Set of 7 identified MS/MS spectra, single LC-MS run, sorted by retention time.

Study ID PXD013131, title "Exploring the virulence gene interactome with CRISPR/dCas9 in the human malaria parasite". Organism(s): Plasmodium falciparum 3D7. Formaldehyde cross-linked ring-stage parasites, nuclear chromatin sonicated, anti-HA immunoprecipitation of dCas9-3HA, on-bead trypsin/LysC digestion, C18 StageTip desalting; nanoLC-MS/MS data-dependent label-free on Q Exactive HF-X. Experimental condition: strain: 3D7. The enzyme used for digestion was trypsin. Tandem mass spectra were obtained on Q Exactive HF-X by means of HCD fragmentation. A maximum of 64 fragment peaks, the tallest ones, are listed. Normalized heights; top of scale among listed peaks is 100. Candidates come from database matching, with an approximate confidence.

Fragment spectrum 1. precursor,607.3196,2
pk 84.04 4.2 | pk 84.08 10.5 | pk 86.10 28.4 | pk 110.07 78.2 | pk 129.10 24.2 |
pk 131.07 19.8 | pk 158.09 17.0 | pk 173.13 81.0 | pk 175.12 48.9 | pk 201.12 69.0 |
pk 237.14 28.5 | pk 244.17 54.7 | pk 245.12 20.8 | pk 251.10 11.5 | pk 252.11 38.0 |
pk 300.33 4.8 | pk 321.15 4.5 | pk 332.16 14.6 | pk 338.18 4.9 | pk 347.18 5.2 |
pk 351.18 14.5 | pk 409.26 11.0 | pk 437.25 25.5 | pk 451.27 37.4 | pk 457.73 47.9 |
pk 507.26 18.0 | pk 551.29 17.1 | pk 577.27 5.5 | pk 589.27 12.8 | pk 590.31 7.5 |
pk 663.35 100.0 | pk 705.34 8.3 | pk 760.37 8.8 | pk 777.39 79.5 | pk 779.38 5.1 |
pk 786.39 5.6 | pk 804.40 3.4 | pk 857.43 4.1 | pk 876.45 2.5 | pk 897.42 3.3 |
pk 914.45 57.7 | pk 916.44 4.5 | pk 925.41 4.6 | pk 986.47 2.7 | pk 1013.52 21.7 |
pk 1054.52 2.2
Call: SIVHNPDIYR, 0.99
Matched intensity: 78%
Protein: Large ribosomal subunit protein uL4 (PF3D7_0507100, Q8I431)
Organism: Plasmodium falciparum
Explained peaks: {"663.35": "y5", "173.13": "a2", "777.39": "y6", "110.07": "Imm-H", "201.12": "b2", "914.45": "y7", "175.12": "y1", "457.73": "y7²⁺", "252.11": "HN internal", "451.27": "y3", "237.14": "VH internal", "86.10": "Imm-L/I", "437.25": "b4", "1013.52": "y8", "507.26": "y8²⁺", "551.29": "b5", "158.09": "y1-NH3", "351.18": "VHN internal", "409.26": "a4", "760.37": "y6-NH3", "338.18": "y2", "321.15": "y2-NH3", "897.42": "y7-NH3"}

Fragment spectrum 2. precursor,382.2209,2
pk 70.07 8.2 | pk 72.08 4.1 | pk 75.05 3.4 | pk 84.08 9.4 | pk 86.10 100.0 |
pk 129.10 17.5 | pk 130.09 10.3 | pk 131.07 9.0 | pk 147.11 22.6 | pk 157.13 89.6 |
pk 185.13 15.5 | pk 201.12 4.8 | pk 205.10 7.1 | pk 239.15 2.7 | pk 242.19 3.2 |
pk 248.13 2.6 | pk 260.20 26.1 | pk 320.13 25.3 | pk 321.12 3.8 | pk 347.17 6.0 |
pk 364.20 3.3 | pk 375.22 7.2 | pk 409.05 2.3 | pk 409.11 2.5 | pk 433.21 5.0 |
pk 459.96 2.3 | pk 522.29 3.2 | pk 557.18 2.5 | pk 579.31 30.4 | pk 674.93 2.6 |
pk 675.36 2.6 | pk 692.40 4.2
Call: ALGFDIK, 0.99
Matched intensity: 86%
Explained peaks: {"86.10": "Imm-L/I", "157.13": "a2", "579.31": "y5", "260.20": "y2", "320.13": "GFD internal", "147.11": "y1", "129.10": "y1-H2O", "185.13": "b2", "130.09": "y1-NH3", "84.08": "Imm-K-NH3", "375.22": "y3", "205.10": "GF internal", "433.21": "LGFD internal", "692.40": "y6", "242.19": "y2-H2O", "522.29": "y4"}

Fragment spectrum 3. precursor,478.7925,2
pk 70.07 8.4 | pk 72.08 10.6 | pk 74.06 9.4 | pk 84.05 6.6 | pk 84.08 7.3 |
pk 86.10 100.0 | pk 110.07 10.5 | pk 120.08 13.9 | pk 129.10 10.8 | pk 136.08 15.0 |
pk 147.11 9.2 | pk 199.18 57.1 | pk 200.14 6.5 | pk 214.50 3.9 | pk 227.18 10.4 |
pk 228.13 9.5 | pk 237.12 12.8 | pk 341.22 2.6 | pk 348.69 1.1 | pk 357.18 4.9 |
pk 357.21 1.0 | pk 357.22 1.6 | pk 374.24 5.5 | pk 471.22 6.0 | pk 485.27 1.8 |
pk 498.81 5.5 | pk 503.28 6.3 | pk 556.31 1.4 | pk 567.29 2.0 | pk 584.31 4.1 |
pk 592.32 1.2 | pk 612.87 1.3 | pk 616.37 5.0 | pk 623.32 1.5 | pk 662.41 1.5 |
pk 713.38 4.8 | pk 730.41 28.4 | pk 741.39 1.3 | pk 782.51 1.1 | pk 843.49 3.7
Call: LINLENIK, 0.95
Matched intensity: 73%
Explained peaks: {"86.10": "Imm-L/I", "199.18": "a2", "730.41": "y6", "129.10": "y1-H2O", "227.18": "b2", "228.13": "IN internal", "147.11": "y1", "84.08": "Imm-K-NH3", "84.05": "Imm-E-H2O", "200.14": "IN-CO internal", "503.28": "y4", "471.22": "NLEN internal", "374.24": "y3", "616.37": "y5", "357.18": "NLE internal", "713.38": "y6-NH3", "843.49": "y7", "341.22": "b3", "485.27": "y4-H2O", "357.21": "y3-NH3"}

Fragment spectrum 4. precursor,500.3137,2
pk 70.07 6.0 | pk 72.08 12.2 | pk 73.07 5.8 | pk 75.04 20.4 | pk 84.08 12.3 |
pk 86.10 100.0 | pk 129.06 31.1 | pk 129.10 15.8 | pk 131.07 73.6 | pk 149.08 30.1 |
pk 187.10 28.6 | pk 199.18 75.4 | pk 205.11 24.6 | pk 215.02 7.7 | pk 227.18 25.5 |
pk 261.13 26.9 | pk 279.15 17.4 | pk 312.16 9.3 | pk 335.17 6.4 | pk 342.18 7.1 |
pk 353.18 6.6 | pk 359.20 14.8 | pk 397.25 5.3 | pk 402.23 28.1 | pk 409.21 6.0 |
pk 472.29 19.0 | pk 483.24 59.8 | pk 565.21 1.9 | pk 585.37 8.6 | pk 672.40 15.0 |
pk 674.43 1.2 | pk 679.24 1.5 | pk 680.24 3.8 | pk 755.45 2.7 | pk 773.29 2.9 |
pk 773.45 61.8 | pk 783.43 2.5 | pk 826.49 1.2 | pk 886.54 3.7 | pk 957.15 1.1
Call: IITSILPSR, 0.99
Matched intensity: 44%
Protein: 40S ribosomal protein S15A, putative (PF3D7_0316800, O77395)
Organism: Plasmodium falciparum
Explained peaks: {"86.10": "Imm-L/I", "199.18": "a2", "773.45": "y7", "227.18": "b2", "472.29": "y4", "672.40": "y6", "359.20": "y3", "585.37": "y5", "342.18": "y3-NH3", "70.07": "Imm-P", "397.25": "b4-H2O", "886.54": "y8", "755.45": "y7-H2O"}

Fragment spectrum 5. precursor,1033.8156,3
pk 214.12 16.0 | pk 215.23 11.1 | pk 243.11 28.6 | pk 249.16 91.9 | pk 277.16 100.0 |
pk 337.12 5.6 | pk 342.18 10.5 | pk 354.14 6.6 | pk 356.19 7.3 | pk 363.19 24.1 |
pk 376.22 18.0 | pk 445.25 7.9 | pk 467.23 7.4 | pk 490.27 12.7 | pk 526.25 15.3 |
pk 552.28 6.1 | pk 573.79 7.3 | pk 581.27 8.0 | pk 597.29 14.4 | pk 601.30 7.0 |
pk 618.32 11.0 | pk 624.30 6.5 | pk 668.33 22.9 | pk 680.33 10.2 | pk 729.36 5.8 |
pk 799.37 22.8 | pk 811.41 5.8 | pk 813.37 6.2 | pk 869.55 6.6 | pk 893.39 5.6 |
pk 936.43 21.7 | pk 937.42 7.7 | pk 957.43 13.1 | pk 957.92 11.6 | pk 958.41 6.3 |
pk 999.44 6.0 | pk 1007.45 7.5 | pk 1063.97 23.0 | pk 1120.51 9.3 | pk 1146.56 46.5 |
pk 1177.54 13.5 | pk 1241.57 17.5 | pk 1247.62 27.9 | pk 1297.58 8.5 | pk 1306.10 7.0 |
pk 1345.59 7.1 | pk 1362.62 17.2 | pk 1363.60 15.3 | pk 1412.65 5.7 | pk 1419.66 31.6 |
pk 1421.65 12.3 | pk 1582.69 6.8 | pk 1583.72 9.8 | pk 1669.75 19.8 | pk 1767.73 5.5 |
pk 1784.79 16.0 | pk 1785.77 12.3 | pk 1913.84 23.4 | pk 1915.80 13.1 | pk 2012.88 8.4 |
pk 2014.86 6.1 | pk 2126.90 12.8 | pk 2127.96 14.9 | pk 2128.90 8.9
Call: YLVNQGANINVEDSYGDTPLHMAAYSEK, 0.99
Matched intensity: 76%
Protein: Acyl-CoA-binding protein, putative (PF3D7_1119000, Q8IIH7)
Organism: Plasmodium falciparum
Explained peaks: {"277.16": "b2", "249.16": "a2", "1146.56": "y10", "1419.66": "y13", "243.11": "NQ internal", "1247.62": "y11", "363.19": "y3", "1913.84": "y17", "1063.97": "y19²⁺", "668.33": "y6", "799.37": "y7", "936.43": "y8", "1669.75": "y15", "376.22": "b3", "1241.57": "y23²⁺", "1362.62": "y12", "214.12": "VN internal", "1784.79": "y16", "526.25": "y4", "597.29": "y5", "1177.54": "y21²⁺", "957.43": "y17²⁺", "2126.90": "y19", "490.27": "b4", "618.32": "b5", "342.18": "VNQ internal", "1120.51": "y20²⁺", "2012.88": "y18", "573.79": "y10²⁺", "356.19": "GANI internal", "1345.59": "y12-NH3", "601.30": "b5-NH3", "1582.69": "y14", "624.30": "y11²⁺", "729.36": "b7-NH3", "1412.65": "b26²⁺", "1767.73": "y16-NH3"}

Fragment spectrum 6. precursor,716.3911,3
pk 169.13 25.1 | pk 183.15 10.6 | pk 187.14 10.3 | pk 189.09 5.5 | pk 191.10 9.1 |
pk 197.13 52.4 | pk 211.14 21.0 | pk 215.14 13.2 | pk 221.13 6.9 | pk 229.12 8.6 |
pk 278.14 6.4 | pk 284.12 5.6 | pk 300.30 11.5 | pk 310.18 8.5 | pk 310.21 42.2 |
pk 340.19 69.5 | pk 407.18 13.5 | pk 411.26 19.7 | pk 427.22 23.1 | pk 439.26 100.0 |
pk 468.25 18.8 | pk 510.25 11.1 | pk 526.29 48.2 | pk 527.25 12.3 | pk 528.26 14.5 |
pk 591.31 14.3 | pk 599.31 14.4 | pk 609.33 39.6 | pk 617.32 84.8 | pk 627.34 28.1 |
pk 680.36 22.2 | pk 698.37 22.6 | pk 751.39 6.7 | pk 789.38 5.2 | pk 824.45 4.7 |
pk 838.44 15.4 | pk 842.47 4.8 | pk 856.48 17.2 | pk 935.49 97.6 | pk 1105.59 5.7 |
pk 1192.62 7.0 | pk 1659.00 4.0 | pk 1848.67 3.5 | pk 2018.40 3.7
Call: ITLNSVLDVSGLPSDNIVYK, 0.90
Matched intensity: 32%
Protein: Replication factor C subunit 2, putative (PF3D7_0218000, O96260)
Organism: Plasmodium falciparum
Explained peaks: {"935.49": "y8", "197.13": "b2-H2O", "310.21": "b3-H2O", "468.25": "y8²⁺", "856.48": "b8", "838.44": "y7", "215.14": "b2", "527.25": "PSDNI internal", "187.14": "a2", "310.18": "y2", "1192.62": "y11", "751.39": "y6", "1105.59": "y10"}

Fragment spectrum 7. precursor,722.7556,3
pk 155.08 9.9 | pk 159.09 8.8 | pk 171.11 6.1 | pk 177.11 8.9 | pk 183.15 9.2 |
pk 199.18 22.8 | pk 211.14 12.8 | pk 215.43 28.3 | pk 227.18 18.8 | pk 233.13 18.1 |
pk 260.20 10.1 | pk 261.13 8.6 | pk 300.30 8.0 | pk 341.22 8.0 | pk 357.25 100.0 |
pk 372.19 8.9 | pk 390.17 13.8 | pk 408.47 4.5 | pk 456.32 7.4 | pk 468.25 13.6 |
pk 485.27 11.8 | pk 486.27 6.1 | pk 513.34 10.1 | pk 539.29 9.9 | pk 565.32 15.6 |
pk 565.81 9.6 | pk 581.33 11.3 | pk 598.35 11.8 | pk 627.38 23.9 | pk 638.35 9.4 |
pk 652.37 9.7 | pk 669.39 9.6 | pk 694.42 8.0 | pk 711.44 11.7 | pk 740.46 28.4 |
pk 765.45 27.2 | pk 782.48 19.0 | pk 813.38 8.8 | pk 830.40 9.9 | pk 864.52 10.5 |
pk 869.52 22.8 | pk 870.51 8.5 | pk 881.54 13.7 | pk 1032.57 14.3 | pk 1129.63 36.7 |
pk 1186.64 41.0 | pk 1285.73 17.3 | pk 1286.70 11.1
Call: ILNSGLLAVVGPYEINGVPLK, 0.99
Matched intensity: 80%
Protein: 60S ribosomal protein L6, putative (PF3D7_1338200, A0A5K1K8V8)
Organism: Plasmodium falciparum
Explained peaks: {"357.25": "y3", "1186.64": "y11", "1129.63": "y10", "740.46": "y7", "765.45": "b8-NH3", "627.38": "y6", "199.18": "a2", "869.52": "y8", "782.48": "b8", "227.18": "b2", "233.13": "PY-CO internal", "1285.73": "y12", "565.32": "y10²⁺", "1032.57": "y9", "390.17": "PYE internal", "881.54": "b9", "468.25": "b5-NH3", "211.14": "PL internal", "598.35": "b6", "485.27": "b5", "711.44": "b7", "581.33": "b6-NH3", "864.52": "b9-NH3", "513.34": "y5", "260.20": "y2", "155.08": "GP internal", "183.15": "PL-CO internal", "372.19": "LNSG internal", "261.13": "PY internal", "341.22": "b3", "694.42": "b7-NH3", "456.32": "y4", "171.11": "GL internal"}